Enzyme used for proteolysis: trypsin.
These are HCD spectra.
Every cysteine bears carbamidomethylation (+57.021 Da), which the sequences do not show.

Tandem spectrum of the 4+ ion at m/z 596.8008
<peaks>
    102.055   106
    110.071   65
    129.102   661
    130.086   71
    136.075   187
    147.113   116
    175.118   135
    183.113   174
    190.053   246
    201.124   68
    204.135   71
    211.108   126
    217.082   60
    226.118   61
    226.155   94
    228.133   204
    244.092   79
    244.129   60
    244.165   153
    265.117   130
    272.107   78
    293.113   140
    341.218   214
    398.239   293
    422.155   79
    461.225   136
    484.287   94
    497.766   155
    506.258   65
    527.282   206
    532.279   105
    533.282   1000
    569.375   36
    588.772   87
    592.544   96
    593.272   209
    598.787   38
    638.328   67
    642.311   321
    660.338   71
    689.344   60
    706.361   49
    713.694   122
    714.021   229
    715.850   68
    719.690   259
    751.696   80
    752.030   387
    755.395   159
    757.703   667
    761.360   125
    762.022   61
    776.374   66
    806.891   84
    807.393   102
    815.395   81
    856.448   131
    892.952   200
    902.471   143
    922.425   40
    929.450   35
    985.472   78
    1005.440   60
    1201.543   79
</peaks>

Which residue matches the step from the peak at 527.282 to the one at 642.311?
The separation is 115.029, consistent with aspartate (D) at residue mass 115.027.

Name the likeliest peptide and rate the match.
LNEDKPKETKSEETLDEGPPK
How sure: high

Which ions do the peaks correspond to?
* 757.703 = y20^3+
* 129.102 = y1-H2O
* 642.311 = y6
* 398.239 = y4
* 719.690 = y19^3+
* 341.218 = y3
* 527.282 = y5
* 228.133 = b2
* 892.952 = y16^2+
* 755.395 = y7
* 244.165 = y2
* 856.448 = y8
* 211.108 = b2-NH3
* 147.113 = y1
* 102.055 = E immonium
* 807.393 = b14-NH3^2+ isotope
* 592.544 = parent-NH3^4+
* 226.155 = y2-H2O
* 806.891 = b14-NH3^2+
* 815.395 = b14^2+
* 1201.543 = y11
* 985.472 = y9
* 130.086 = y1-NH3
* 715.850 = y13^2+
* 638.328 = y17^3+
* 929.450 = b16^2+